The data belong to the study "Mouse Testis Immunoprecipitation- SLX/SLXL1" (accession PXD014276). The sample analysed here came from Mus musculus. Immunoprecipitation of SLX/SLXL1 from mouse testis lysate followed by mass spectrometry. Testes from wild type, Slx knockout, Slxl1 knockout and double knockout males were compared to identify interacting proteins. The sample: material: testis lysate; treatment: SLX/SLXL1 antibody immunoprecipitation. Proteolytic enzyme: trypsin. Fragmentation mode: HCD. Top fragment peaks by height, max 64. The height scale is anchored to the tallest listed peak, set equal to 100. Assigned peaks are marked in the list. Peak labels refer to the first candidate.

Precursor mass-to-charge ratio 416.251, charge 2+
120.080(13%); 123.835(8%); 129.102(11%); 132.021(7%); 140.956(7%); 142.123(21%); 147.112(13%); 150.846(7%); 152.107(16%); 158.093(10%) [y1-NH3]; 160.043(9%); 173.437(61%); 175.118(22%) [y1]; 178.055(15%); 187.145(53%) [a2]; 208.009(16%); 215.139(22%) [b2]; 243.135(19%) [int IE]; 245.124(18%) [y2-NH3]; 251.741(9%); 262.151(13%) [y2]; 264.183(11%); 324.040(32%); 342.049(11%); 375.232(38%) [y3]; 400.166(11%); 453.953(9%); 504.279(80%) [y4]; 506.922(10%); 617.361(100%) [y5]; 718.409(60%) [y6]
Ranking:
1. LTIELSR [confident, 99%]
Modifications: none | Molecular formula: C36H66N10O12 | Explained intensity: 60% | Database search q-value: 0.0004 | Source protein: E3 ubiquitin-protein ligase TRIM37 (Trim37, Q6PCX9) | Residues whose order the peaks leave open: none